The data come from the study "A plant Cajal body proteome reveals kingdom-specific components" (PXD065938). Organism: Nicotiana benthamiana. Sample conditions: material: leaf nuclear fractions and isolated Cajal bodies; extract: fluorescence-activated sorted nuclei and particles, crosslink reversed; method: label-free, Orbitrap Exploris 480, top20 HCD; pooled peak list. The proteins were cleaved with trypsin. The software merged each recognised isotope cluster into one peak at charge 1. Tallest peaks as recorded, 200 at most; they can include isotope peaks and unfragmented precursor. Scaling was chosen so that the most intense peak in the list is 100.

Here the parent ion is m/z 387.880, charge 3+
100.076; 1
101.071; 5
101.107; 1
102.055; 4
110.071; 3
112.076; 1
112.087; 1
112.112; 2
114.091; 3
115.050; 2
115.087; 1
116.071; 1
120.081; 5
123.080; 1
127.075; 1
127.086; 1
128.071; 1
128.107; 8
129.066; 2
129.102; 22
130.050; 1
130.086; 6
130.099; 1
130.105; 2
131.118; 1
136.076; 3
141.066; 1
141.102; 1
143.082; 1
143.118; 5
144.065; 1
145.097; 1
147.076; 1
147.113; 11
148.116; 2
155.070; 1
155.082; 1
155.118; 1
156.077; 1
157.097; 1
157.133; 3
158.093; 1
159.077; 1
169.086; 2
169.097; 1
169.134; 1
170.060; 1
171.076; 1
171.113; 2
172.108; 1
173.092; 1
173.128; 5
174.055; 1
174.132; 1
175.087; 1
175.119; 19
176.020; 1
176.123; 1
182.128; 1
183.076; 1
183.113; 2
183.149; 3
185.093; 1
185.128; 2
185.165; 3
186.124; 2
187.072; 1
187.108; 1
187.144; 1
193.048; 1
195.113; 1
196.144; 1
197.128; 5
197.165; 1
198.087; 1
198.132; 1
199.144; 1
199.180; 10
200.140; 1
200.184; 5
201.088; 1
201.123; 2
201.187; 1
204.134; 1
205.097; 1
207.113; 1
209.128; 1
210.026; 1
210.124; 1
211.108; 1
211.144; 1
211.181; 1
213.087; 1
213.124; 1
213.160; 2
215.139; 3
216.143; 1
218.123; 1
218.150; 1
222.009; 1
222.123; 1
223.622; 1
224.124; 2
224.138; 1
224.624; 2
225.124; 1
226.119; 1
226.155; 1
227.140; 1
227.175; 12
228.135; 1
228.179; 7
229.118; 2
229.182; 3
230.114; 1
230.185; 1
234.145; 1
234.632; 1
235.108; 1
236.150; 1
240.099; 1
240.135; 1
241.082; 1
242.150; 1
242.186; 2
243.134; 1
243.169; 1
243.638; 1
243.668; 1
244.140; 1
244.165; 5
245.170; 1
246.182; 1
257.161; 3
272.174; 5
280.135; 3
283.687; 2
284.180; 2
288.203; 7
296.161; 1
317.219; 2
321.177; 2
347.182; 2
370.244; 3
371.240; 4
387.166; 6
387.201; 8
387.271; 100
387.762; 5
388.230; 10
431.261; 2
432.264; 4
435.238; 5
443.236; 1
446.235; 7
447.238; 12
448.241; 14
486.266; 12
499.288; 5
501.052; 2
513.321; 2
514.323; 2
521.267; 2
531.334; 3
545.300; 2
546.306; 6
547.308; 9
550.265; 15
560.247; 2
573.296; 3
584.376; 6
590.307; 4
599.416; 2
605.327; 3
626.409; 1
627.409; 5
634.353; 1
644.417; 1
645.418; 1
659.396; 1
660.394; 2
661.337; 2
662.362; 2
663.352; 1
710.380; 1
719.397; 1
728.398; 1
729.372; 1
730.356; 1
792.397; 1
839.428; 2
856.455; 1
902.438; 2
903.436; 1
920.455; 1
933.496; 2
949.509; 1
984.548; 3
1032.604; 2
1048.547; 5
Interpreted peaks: y1 = 175.119, y2 = 288.203, y3 = 435.238, y3 2+ = 218.123, y4 = 550.265, y5 = 663.352, y6 = 792.397, y7 = 920.455, y8 = 1048.547, b2 = 242.186, b3 = 370.244, b4 = 499.288, y1-NH3 = 158.093, y3-CH4SO = 371.240, y3-CH4SO 2+ = 186.124, y4-CH4SO = 486.266, y6-CH4SO = 728.398, y7-CH4SO = 856.455, y7-H2O = 902.438, y8-CH4SO = 984.548, Q immonium = 101.071, K immonium = 101.107, E immonium = 102.055, R-NH3 immonium = 112.087, y1 13C = 176.123, y7-H2O 13C = 903.436
Match: LKQEIDM[+15.9949]IR - very high
Formula: C49H88N14O16S
Monoisotopic mass: 1160.6223 Da
Share of listed intensity explained: 18%
Bond coverage: 8 of 8
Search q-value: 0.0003
Order taken from the database: none